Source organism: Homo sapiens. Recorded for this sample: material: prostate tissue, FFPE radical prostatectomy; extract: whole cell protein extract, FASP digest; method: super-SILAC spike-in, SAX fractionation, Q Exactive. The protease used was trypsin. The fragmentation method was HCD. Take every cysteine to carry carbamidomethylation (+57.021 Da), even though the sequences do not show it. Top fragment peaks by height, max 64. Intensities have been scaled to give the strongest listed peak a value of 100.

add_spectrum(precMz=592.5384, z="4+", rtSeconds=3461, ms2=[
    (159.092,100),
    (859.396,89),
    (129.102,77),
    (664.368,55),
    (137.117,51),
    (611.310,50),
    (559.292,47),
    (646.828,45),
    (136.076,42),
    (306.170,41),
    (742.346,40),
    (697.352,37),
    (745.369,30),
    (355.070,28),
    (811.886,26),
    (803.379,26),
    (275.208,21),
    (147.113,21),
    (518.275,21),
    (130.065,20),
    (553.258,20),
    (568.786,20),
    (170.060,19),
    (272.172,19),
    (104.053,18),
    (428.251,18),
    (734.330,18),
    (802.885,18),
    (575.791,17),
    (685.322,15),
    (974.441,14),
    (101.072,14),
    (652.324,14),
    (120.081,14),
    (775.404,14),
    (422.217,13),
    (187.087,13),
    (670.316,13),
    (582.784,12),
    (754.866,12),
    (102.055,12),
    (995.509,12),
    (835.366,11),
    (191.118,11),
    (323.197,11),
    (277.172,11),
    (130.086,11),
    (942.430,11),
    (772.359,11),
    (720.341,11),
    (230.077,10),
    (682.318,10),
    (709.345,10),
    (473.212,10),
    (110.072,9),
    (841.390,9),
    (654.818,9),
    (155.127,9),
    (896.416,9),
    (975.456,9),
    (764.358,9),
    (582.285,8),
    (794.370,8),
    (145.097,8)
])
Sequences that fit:
#1 KLGEMWNN[Deamidated]TAADDKQPYEKK - high, 95%
Modifications: deamidation on N8; Calculated mass: 2366.1213 Da; Mass error: +1.4 ppm; Protein match: High mobility group protein B1 (HMGB1, P09429); Position in protein: 128-147; Taxon: Homo sapiens; Measured neutral mass: 2366.124 Da
Matched peaks: 147.113 is y1 | 275.208 is y2 | 664.368 is y5 | 518.275 is y8++ | 575.791 is y9++ | 611.310 is y10++ | 646.828 is y11++ | 697.352 is y12++ | 754.866 is y13++ | 811.886 is y14++ | 428.251 is b4 | 559.292 is b5 | 745.369 is b6 | 974.441 is b8 | 129.102 is y1-H2O | 130.086 is y1-NH3 | 775.404 is y6-NH3 | 802.885 is y14-H2O++ | 803.379 is y14-NH3++ | 896.416 is y15-NH3++ | 230.077 is int. NN[Deamidated] | 101.072 is imm(Q) | 102.055 is imm(E) | 104.053 is imm(M) | 136.076 is imm(Y) | 159.092 is imm(W)